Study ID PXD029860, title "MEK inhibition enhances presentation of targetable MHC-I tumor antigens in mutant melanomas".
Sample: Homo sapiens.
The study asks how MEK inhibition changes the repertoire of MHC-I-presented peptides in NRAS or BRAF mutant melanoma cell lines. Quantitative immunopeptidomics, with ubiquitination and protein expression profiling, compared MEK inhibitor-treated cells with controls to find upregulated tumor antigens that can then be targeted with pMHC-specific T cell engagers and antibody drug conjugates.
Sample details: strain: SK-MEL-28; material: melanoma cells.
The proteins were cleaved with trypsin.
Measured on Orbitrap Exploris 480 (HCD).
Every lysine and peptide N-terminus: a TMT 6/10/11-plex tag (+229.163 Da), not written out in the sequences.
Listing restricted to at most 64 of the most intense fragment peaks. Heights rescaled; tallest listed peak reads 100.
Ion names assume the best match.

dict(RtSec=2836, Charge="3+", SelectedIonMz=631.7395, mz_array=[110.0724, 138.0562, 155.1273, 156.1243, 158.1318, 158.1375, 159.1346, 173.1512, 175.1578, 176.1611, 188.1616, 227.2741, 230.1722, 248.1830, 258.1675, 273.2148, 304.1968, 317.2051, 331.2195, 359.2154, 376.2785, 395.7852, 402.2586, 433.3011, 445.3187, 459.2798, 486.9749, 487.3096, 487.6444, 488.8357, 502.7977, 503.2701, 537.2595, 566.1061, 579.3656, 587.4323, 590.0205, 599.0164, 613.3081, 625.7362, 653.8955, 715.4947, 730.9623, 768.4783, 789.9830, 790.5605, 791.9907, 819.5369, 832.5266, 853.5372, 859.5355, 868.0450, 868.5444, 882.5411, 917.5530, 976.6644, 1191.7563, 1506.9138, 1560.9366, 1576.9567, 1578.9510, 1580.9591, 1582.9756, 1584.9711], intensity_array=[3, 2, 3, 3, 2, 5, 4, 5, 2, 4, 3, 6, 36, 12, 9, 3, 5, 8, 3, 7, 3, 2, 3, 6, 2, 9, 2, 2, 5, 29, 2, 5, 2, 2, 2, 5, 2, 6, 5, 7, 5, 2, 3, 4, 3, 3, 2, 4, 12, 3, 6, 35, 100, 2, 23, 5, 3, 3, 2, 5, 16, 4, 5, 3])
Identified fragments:
y1 +K: 376.2785
y2 +G: 433.3011
y3 +K: 790.5605
y3^2: 395.7852
y4^2 +V: 445.3187
y5 +S: 976.6644
y5^2: 488.8357
y8^2 +QSD: 653.8955
b1 +K: 587.4323
b2 +Q: 715.4947
b4 +SD: 917.5530
b4^2: 459.2798
b5^2 +S: 502.7977
b7^2 +VK: 730.9623
parent-H2O^3: 625.7362
whole tag: 230.1722
Candidate: KQSDSVKGK
How sure: 0.99
Lower-ranked matches: none in contention
Modified residues: only the fixed ones | Molecular formula: C72[13C]16H153N17[15N]4O23 | Error: +5.3 ppm | Matched intensity: 30% | Protein: Small EDRK-rich factor 2 (SERF2, P84101) | Position in protein: 17-25 | Protein's organism: Homo sapiens | Residues whose order the peaks leave open: S3-D4